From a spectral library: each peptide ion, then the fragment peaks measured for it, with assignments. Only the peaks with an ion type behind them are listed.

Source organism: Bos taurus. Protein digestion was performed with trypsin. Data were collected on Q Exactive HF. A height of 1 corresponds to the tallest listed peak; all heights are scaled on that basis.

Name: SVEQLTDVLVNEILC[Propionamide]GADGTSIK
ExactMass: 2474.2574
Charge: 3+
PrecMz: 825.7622
          mz       I(rel)        label
--------------------------------------
     173.128         0.17    int SI-CO
     187.108         0.23        b(2)+
     187.144         0.34    int LT-CO
     197.129         0.13   int LT-H2O
     201.124         0.30       int SI
     215.139         0.14       int LT
     216.098         0.16    int NE-CO
     226.083         0.14   int NE-H2O
     229.117         0.15       int VE
     240.098         0.20   int EQ-H2O
     242.150         0.14       int QL
     244.093         0.46       int NE
     258.109         0.19       int EQ
     316.151         0.13        b(3)+
     347.229         0.13        y(3)+
     357.178         0.15      int VEQ
     444.211         0.13        b(4)+
     456.243         0.13     int LVNE
     461.720         0.11       y(9)++
     505.300         0.36        y(5)+
     539.280         0.10    b(5)-H2O+
     557.294         0.17        b(5)+
     620.325         0.22        y(6)+
     748.383         0.82        y(8)+
     755.357         0.14    b(7)-H2O+
     872.434         0.28        b(8)+
     922.427         1.00        y(9)+
     967.509         0.11    b(9)-H2O+
     985.517         0.21        b(9)+
    1035.515         0.98       y(10)+
    1084.584         0.10       b(10)+
    1148.593         0.23       y(11)+
    1327.677         0.18       b(12)+
    1391.682         0.21       y(13)+
How sure: almost certain

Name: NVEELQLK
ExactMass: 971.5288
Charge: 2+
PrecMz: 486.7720
          mz       I(rel)        label
--------------------------------------
      72.081         0.56       imm(V)
      84.045         0.11   imm(E-H2O)
      84.081         0.46   imm(K-NH3)
      86.097         1.00     imm(L/I)
      87.056         0.06        a(1)+
     101.071         0.08       imm(Q)
     101.108         0.05       imm(K)
     102.055         0.11       imm(E)
     129.102         0.36    y(1)-H2O+
     130.086         0.07    y(1)-NH3+
     147.113         0.18        y(1)+
     186.124         0.88        a(2)+
     201.123         0.19    int VE-CO
     211.108         0.06   int VE-H2O
     214.118         0.17        b(2)+
     215.138         0.05    int EL-CO
     229.118         0.07       int VE
     242.150         0.07       int LQ
     243.132         0.04       int EL
     259.091         0.04       int EE
     260.196         0.15        y(2)+
     343.159         0.04        b(3)+
     371.229         0.12    y(3)-NH3+
     388.255         0.05        y(3)+
     477.759         0.06      p-H2O++
     501.338         0.06        y(4)+
     630.383         0.08        y(5)+
     741.411         0.07    y(6)-H2O+
     759.419         0.31        y(6)+
How sure: almost certain

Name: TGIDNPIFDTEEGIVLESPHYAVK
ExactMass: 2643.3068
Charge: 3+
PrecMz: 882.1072
          mz       I(rel)        label
--------------------------------------
     183.149         0.26    int PI-CO
     185.165         0.18    int IV-CO
     211.144         0.20       int PI
     212.103         0.09       int NP
     213.159         0.08       int IV
     246.182         0.09        y(2)+
     272.166         0.08        b(3)+
     317.219         0.11        y(3)+
     387.188         0.21        b(4)+
     473.239         0.14     int PIFD
     483.221         0.11    b(5)-H2O+
     484.206         0.20    b(5)-NH3+
     501.231         0.16        b(5)+
     571.808         0.11      y(10)++
     694.339         0.12    b(7)-NH3+
     714.392         0.36        y(6)+
     801.427         0.49        y(7)+
     858.430         0.09        b(8)+
     930.466         0.51        y(8)+
     958.477         0.08  y(17)-H2O++
     973.457         0.08        b(9)+
    1043.549         0.75        y(9)+
    1072.533         0.15      y(19)++
    1142.610         1.00       y(10)+
    1255.681         0.10       y(11)+
    1312.721         0.19       y(12)+
    1371.592         0.08   b(13)-H2O+
    1372.606         0.10   b(13)-NH3+
    1389.619         0.24       b(13)+
How sure: almost certain

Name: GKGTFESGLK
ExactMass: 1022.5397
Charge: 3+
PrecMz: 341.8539
          mz       I(rel)        label
--------------------------------------
      74.060         0.07       y(1)++
      84.045         0.34   imm(E-H2O)
      84.081         0.63   imm(K-NH3)
      86.097         0.74     imm(L/I)
     101.108         0.05       imm(K)
     102.055         0.61       imm(E)
     120.081         1.00       imm(F)
     129.102         0.73    y(1)-H2O+
     130.086         0.34    y(1)-NH3+
     131.081         0.06    int GT-CO
     147.112         0.68        y(1)+
     159.076         0.06       int GT
     186.123         0.11        b(2)+
     202.628         0.11       y(4)++
     225.135         0.05    b(3)-H2O+
     258.145         0.07   y(5)-H2O++
     260.196         0.11        y(2)+
     277.118         0.05       int FE
     317.217         0.23        y(3)+
     326.182         0.10    b(4)-H2O+
     344.193         0.13        b(4)+
     404.249         0.66        y(4)+
     473.250         0.10    b(5)-H2O+
     491.259         0.09        b(5)+
     515.282         0.22    y(5)-H2O+
     533.292         0.11        y(5)+
How sure: almost certain